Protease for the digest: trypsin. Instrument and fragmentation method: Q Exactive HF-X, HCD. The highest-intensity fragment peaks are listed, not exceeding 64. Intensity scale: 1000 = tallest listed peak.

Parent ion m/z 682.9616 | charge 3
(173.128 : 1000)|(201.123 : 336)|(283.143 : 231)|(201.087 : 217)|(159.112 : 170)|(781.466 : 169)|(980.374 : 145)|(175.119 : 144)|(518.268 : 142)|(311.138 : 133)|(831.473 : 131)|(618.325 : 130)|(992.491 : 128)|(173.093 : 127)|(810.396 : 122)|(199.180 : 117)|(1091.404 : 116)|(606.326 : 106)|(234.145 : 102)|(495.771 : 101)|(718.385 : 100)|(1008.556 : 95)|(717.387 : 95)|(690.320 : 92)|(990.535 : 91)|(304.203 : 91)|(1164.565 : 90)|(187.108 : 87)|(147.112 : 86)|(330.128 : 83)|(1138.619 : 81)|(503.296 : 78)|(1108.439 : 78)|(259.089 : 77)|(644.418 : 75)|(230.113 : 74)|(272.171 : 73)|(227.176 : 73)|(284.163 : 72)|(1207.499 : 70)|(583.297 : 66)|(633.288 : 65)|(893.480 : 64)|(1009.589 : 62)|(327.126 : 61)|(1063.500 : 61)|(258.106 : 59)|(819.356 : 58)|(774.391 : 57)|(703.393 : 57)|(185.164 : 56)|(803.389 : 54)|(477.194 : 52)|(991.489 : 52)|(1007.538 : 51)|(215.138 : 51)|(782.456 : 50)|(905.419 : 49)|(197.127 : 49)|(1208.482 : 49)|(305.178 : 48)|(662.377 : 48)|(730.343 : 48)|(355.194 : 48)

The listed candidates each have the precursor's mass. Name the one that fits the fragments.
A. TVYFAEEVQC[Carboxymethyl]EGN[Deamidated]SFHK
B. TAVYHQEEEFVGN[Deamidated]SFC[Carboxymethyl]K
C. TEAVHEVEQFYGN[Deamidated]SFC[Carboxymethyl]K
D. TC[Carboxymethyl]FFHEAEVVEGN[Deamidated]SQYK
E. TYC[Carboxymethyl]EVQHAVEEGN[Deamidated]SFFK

(A)
Matched b and y fragment ions: 9 for A, 2 for B, 1 for C, 1 for D and 2 for E.

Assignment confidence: 0.98
Fragment ions: 147.112: y1, 173.128: a2, 201.123: b2, 330.128: int. AEE, 477.194: int. FAEE, 518.268: y4, 633.288: y5, 690.320: y6, 819.356: y7, 980.374: y8, 1091.404: y9-17, 1108.439: y9, 1207.499: y10